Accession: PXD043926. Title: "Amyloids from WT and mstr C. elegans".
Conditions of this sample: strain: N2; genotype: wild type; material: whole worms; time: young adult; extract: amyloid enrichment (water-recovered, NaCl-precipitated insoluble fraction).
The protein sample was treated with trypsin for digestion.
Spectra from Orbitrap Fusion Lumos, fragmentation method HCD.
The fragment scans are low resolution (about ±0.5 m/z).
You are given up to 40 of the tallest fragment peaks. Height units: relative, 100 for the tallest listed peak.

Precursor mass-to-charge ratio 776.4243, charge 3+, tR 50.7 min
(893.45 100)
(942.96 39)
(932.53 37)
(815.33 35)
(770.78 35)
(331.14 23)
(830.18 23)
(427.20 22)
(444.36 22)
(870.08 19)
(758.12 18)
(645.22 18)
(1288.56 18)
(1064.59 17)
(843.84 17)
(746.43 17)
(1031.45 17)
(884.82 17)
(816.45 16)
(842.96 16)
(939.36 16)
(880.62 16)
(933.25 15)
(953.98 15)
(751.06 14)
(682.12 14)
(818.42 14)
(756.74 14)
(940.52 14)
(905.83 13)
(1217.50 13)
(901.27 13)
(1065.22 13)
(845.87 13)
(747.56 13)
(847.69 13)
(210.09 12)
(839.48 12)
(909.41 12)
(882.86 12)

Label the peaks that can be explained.
746.43 is y7, 932.53 is y9, 1031.45 is y10, 1217.50 is y12, 1288.56 is y13, 758.12 is y15^2, 815.33 is y16^2, 893.45 is y18^2, 942.96 is y19^2, 1064.59 is y21^2, 331.14 is b3, 444.36 is b4, 427.20 is b4-NH3, 909.41 is b9-NH3, 645.22 is y6 or y13^2, 770.78 is precursor-H2O^3

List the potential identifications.
1) QAMLVGVNLLADAVSVTMGPKGR: near certain, 99%

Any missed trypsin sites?
Missed cleavages: 1; C-terminal to K21.

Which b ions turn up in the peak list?
b3 and b4.